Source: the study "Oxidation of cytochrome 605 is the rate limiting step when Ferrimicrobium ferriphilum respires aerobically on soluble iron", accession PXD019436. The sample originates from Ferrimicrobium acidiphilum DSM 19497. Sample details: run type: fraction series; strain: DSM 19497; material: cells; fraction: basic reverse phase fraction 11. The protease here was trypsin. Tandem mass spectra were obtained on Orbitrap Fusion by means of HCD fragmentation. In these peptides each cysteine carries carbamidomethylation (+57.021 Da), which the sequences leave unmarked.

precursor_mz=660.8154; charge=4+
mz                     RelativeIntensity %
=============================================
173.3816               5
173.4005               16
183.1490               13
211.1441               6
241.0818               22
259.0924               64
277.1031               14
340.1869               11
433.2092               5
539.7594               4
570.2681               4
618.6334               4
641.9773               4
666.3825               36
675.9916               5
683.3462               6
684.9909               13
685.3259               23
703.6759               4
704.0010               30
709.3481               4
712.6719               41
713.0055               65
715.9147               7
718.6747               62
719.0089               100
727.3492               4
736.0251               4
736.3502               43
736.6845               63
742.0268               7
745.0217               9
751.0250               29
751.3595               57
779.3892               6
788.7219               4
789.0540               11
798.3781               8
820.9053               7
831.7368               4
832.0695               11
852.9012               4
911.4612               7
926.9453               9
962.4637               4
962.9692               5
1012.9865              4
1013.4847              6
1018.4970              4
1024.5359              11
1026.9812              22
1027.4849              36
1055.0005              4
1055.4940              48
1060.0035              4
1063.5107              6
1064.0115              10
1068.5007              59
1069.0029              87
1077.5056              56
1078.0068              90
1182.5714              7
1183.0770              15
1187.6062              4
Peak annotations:
y2 +EE	277.1031
y18^3+	736.6845
b4	433.2092
b5 +H	570.2681
b6 +L	683.3462
b7 +D	798.3781
b8 +L	911.4612
b9 +I	1024.5359
b10 +Y	1187.6062
b13^2+ +CHR	820.9053
b15^2+ +PD	926.9453
b16^2+ +A	962.4637
b16^3+	641.9773
b17^2+ +E	1026.9812
b17^3+	684.9909
b18^2+ +T	1077.5056
b18^3+	718.6747
b19^3+ +P	751.0250
b20^2+ +I	1182.5714
b20^3+	788.7219
b21^3+ +E	831.7368
y2-H2O	259.0924
y17-NH3^2+	1027.4849
b18-H2O^2+	1068.5007
b18-NH3^2+	1069.0029
internal PI-CO	183.1490
internal PI	211.1441
internal PIE	340.1869
b17^3+ isotope	685.3259
b18^3+ isotope	719.0089
b19^3+ isotope	751.3595
b20^3+ isotope	789.0540
b21^3+ isotope	832.0695
b16^2+ isotope	962.9692
b18^2+ isotope	1078.0068
b20^2+ isotope	1183.0770
Suggested sequence: FGLDHLDLIYCHRPDAETPIEE, probability 99%
Formula: C117H174N30O38S
Theoretical neutral mass: 2639.2326 Da
Intensity explained: 70%
Backbone bonds with an ion: 15 of 21
Measured neutral mass: 2639.232 Da
Termini: one end was not made by the enzyme
Stretches of unproven order: F1-D4, C11-R13, P14-D15